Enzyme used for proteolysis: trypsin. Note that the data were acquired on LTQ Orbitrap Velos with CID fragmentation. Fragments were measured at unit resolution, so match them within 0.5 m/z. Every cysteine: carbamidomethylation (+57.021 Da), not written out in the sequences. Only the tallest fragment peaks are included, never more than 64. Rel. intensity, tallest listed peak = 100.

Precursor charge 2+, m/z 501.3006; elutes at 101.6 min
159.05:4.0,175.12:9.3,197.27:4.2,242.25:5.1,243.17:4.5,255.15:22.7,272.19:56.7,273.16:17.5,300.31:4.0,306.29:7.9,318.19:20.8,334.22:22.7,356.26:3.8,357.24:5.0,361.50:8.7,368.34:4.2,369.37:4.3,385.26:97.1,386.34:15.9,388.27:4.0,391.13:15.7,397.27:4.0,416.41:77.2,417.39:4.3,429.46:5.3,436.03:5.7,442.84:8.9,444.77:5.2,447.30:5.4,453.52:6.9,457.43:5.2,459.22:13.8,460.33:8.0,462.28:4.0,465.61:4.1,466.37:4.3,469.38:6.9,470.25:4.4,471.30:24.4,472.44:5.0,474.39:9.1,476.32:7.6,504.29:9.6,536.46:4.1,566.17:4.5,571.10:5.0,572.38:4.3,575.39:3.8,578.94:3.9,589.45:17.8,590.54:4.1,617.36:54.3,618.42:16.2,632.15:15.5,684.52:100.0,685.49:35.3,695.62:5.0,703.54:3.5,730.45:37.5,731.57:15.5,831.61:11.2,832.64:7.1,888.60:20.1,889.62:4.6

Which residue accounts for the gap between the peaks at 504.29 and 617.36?
The residue mass of leucine or isoleucine (L/I) is 113.08, which matches the gap of 113.07.

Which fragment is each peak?
175.12 is y1, 272.19 is y2, 385.26 is y3, 684.52 is y5, 831.61 is y6, 416.41 is y6++, 888.60 is y7, 444.77 is y7++, 318.19 is b3, 504.29 is b4, 617.36 is b5, 730.45 is b6, 255.15 is y2-NH3, 368.34 is y3-NH3, 476.32 is a4, 159.05 is immonium W, 386.34 is y3 M+1, 618.42 is b5 M+1, 685.49 is y5 M+1, 731.57 is b6 M+1, 832.64 is y6 M+1, 889.62 is y7 M+1

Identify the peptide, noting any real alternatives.
LGFWLLPR - confident

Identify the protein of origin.
AB hydrolase-1 domain-containing protein (mhp126, Q601S5, Mesomycoplasma hyopneumoniae), residues 136 to 143.

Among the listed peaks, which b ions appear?
b3, b4, b5 and b6.